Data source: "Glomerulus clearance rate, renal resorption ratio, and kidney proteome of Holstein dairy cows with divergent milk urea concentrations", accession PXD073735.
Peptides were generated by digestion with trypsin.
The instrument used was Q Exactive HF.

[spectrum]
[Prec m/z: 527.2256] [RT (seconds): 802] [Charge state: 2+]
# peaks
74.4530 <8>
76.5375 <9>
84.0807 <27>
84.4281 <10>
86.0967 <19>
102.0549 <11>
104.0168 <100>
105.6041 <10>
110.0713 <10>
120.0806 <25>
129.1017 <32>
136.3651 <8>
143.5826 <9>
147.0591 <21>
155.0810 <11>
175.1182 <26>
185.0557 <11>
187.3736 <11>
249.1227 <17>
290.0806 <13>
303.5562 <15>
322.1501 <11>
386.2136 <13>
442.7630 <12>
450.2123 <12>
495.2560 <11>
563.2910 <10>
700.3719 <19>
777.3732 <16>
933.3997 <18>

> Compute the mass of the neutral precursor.
1052.437 Da, obtained as 2 × (m/z − 1.00728).

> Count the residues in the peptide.
Residues: 8.

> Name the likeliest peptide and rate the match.
C(pam)DSNLQM(ox)R
P(correct): 0.99

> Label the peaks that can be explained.
175.1182 [y1], 147.0591 [a1], 700.3719 [y6-CH4SO], 86.0967 [imm(L/I)], 290.0806 [b2], 386.2136 [y3-CH4SO], 450.2123 [y3], 322.1501 [y2], 563.2910 [y4]